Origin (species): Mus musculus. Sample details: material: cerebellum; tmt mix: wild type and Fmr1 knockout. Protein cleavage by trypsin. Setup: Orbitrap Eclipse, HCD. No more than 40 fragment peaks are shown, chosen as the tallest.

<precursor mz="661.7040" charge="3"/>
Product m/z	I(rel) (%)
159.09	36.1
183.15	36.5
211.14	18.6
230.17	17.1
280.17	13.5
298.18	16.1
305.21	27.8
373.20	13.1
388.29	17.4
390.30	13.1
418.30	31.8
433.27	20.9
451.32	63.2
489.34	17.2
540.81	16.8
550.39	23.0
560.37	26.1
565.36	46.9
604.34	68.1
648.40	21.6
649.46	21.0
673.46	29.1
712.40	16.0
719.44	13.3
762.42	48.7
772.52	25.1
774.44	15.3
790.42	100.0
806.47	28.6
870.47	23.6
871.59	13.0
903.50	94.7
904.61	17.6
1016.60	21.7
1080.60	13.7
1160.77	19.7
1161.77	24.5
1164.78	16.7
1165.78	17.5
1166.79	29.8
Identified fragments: y_1 +K[+304.2071] (451.32), y_2 +N (565.36), y_3 +M[+15.9949] (712.40), y_5 +SA (870.47), y_7 +PI (1080.60), y_7^2 (540.81), b_1 +[+304.2071]-Q (433.27), b_3 +NG (604.34), b_4 +W (790.42), b_5 +L (903.50), y_3-CH4SO (648.40), y_4-CH4SO (719.44), y_5-CH4SO (806.47), y_7-CH4SO (1016.60), a_4 (762.42), int LP-CO (183.15), int LP (211.14), int PIS-H2O (280.17), int PIS (298.18), immonium W (159.09), whole tag (305.21)
Candidates, best first:
- [+304.2071]-QNGWLPISAM[+15.9949]NK[+304.2071] (0.99)
Chemical formula: C76[13C]14H145N19[15N]4O24S
Theoretical neutral mass: 1982.0905 Da
Precursor mass error: -0.1 ppm
Intensity explained: 66%
Organism: Mus musculus
Observed mass: 1982.090 Da
Residues the ladder does not order: N2-G3, P6-I7, S8-A9